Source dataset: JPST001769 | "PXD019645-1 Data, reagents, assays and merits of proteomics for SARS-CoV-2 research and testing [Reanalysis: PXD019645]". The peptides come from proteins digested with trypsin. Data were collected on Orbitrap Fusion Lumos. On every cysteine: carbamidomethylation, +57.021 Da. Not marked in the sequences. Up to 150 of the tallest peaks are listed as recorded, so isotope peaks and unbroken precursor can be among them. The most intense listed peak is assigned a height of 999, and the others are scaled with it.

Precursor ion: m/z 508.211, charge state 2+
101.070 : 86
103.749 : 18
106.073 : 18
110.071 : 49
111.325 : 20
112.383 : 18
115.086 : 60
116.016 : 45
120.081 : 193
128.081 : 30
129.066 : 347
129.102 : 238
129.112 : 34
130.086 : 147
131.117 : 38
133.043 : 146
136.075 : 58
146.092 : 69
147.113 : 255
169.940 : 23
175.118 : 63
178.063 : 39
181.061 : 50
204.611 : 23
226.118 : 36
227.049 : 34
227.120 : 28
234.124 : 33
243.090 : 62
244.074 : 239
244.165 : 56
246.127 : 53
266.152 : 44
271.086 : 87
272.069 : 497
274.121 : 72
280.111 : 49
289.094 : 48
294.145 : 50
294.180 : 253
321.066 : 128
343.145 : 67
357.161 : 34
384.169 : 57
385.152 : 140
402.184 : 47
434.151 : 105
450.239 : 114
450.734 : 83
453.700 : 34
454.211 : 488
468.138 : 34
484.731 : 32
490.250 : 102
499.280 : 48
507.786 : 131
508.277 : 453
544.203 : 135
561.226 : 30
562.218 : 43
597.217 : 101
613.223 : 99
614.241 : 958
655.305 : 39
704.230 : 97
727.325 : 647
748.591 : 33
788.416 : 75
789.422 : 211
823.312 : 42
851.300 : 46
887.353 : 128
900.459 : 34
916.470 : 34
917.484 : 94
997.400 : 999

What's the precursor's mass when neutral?
1014.407 Da, which is the difference m/z − 1.00728 multiplied by 2.

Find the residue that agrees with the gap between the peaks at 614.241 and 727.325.
The residue matching the gap of 113.084 is leucine or isoleucine (L/I), residue mass 113.084.

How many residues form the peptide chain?
A total of 7 residues.

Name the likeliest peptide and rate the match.
QCLCCFK
How sure: confident, 99%

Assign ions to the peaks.
147.113 y1, 294.180 y2, 454.211 y3, 614.241 y4, 727.325 y5, 887.353 y6, 289.094 b2, 402.184 b3, 129.102 y1-H2O, 130.086 y1-NH3, 597.217 y4-NH3, 271.086 b2-H2O, 272.069 b2-NH3, 384.169 b3-H2O, 385.152 b3-NH3, 544.203 b4-H2O, 704.230 b5-H2O, 851.300 b6-H2O, 101.070 a1, 246.127 internal CL-CO, 274.121 internal CL, 321.066 internal CC, 434.151 internal CLC, 468.138 internal CCF, 120.081 immonium F, 133.043 immonium C(cam)

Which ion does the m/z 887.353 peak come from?
Peak m/z 887.353 -> y6: the last 6 residues (CLCCFK), charge 1+.

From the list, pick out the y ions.
y1, y2, y3, y4, y5 and y6.